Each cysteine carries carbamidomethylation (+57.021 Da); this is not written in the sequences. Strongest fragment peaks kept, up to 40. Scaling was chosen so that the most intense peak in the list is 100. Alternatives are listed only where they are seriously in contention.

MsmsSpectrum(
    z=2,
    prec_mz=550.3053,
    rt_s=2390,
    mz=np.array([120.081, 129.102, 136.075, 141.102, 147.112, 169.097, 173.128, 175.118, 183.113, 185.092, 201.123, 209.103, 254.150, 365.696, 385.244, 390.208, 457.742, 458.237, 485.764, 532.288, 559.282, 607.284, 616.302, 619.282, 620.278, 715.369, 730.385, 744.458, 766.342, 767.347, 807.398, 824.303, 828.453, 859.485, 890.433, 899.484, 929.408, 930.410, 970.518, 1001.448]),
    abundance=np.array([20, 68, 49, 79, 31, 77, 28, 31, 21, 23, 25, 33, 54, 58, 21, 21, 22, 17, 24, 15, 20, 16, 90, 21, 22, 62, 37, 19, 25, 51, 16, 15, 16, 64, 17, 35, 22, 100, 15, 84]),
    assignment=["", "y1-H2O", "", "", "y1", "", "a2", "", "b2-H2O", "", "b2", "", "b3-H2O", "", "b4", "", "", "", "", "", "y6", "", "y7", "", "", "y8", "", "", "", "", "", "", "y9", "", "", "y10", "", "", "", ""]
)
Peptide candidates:
- VTALVGPNGSGK, very strong, 99%
Calculated monoisotopic mass: 1098.6033 Da
Precursor mass error: -6.6 ppm
Cleavages seen: 6 of 11
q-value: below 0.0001
Residues the ladder does not order: V1-T2, P7-G11

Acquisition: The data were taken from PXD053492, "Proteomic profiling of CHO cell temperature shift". The specimen is from Cricetulus griseus. The sample: strain: CHO-K1 (monoclonal antibody producing); material: cells; medium: SFM-II; treatment: temperature shift to 31 °C. The protease here was trypsin. Spectra from Orbitrap Eclipse, fragmentation method HCD.